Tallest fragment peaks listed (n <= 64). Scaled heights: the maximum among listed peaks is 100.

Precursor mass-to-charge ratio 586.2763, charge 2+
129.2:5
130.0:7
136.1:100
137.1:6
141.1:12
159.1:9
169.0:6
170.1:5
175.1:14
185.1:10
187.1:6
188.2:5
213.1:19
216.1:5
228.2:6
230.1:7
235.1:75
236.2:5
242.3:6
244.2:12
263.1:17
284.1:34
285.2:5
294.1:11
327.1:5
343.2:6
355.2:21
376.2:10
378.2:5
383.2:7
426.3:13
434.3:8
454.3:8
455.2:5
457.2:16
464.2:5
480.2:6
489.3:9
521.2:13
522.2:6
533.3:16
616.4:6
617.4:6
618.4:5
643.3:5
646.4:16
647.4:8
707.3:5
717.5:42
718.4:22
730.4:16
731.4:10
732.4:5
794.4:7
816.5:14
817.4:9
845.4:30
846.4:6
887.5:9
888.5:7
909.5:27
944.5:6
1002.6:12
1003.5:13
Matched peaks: 294.1 y2 +M[+15.9949]K; 464.2 y4 +GL; 521.2 y5 +G; 707.3 y6 +W; 794.4 y7 +S; 909.5 y8 +D; 263.1 b2 +YV; 378.2 b3 +D; 129.2 y1-H2O; 130.0 y1-NH3; 235.1 a2; 159.1 immonium W; 522.2 y5 isotope
Putative IDs:
- YVDSWGGLM[+15.9949]K (0.99)
PTMs: oxidation on M9
Elemental formula: C53H78N12O16S
Calculated monoisotopic mass: 1170.5379 Da
Precursor error: +0.1 ppm
From protein: Aldo-keto reductase MSMEG_2407/MSMEI_2346 (MSMEG_2407, A0QV09)
Residues: 125-134
Species: Mycolicibacterium smegmatis
Observed mass: 1170.538 Da

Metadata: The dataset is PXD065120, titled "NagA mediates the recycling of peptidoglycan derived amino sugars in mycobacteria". Sampled organism(s): Mycolicibacterium smegmatis. Sample conditions: material: whole cells; medium: Middlebrook 7H9; time: mid-exponential phase (OD600 0.8); genotype: nagA deletion mutant. Digestion of the proteins employed trypsin. The experiment used Orbitrap Fusion as its mass spectrometer. Expect fragment mass errors of up to 0.5 m/z.